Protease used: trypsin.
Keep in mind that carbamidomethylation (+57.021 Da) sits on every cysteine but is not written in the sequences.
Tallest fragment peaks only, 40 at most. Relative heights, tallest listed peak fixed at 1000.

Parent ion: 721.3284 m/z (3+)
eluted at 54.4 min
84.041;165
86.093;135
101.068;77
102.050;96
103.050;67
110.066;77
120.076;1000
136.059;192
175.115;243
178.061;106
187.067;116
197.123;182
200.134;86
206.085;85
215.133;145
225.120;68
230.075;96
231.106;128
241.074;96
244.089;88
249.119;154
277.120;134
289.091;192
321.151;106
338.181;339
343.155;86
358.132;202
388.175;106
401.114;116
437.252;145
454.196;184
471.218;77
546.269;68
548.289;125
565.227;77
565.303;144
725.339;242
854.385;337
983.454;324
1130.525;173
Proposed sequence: EINDQVGEFFEECQVYR - confident
Chemical formula: C94H136N24O33S
Calculated monoisotopic mass: 2160.9422 Da
Backbone bonds with an ion: 8 of 16
Peak assignments:
  175.115 y(1)+ +R
  338.181 y(2)+ +Y
  437.252 y(3)+ +V
  565.303 y(4)+ +Q
  725.339 y(5)+ +C
  854.385 y(6)+ +E
  983.454 y(7)+ +E
  1130.525 y(8)+ +F
  321.151 y(2)-NH3+
  548.289 y(4)-NH3+
  225.120 b(2)-H2O+
  454.196 b(4)-H2O+
  215.133 a(2)+
  358.132 internal NDQ
  471.218 internal INDQ